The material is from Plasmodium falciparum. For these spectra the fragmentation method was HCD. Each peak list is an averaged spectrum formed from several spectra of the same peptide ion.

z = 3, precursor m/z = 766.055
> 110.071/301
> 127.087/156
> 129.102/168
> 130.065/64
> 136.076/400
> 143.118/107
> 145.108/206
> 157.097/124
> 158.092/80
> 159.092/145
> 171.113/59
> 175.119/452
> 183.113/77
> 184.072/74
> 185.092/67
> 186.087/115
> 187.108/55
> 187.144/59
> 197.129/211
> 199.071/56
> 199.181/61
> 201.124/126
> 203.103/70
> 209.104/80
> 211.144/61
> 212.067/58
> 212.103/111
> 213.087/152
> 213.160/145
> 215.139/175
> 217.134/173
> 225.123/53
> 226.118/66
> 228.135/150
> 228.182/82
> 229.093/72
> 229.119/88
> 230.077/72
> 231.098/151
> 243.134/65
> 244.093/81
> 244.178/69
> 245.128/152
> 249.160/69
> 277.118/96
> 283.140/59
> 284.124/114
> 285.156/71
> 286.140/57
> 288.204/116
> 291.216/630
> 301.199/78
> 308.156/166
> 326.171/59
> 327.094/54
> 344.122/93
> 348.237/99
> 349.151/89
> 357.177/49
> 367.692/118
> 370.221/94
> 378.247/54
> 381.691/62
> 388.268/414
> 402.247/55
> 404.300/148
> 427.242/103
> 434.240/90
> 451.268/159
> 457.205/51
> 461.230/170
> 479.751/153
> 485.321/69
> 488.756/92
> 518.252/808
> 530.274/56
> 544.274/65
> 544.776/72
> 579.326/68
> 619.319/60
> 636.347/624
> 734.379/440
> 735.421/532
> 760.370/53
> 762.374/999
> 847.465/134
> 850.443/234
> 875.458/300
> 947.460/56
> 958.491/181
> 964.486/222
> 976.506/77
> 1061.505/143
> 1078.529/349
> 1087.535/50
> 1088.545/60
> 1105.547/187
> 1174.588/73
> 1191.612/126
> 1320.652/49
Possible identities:
- [+144.1021]-VGC[+57.0215]GPFLTELNNDVGQYLR (confidence 99%)
Modifications: an iTRAQ 4-plex tag on the N-terminus and carbamidomethylation on C3; Chemical formula: C98[13C]3H158N27[15N]O31S; Calculated monoisotopic mass: 2295.1440 Da; Explained intensity: 66%; Bond coverage: 17 of 18; Protein match: Adenylosuccinate synthetase (Adss, Q8IDF6); Organism: Plasmodium falciparum; Order taken from the database: P5-F6
Matched peaks: 175.119 (y1); 288.204 (y2); 451.268 (y3); 579.326 (y4); 636.347 (y5); 735.421 (y6); 850.443 (y7); 964.486 (y8); 1078.529 (y9); 1191.612 (y10); 1320.652 (y11); 244.178 (b1); 301.199 (b2); 461.230 (b3); 518.252 (b4); 762.374 (b6); 875.458 (b7); 976.506 (b8); 1105.547 (b9); 158.092 (y1-NH3); 434.240 (y3-NH3); 619.319 (y5-NH3); 947.460 (y8-NH3); 1061.505 (y9-NH3); 1174.588 (y10-NH3); 958.491 (b8-H2O); 1087.535 (b9-H2O); 734.379 (a6); 847.465 (a7); 129.102 (internal-VG-CO); 157.097 (internal-VG); 186.087 (internal-GQ); 187.144 (internal-LT-CO); 197.129 (internal-LT-H2O); 203.103 (internal-TE-CO); 213.087 (internal-TE-H2O); 215.139 (internal-LT); 217.134 (internal-PF-CO); 225.123 (internal-EL-H2O); 228.135 (internal-LN); 229.093 (internal-NN); 230.077 (internal-ND); 231.098 (internal-TE); 243.134 (internal-EL); 245.128 (internal-PF); 285.156 (internal-VGQ); 344.122 (internal-NND); 349.151 (internal-GQY); 357.177 (internal-ELN); 457.205 (internal-LNND); 136.076 (imm. Y); 145.108 (cleaved tag); 1088.545 (b9-H2O 13C)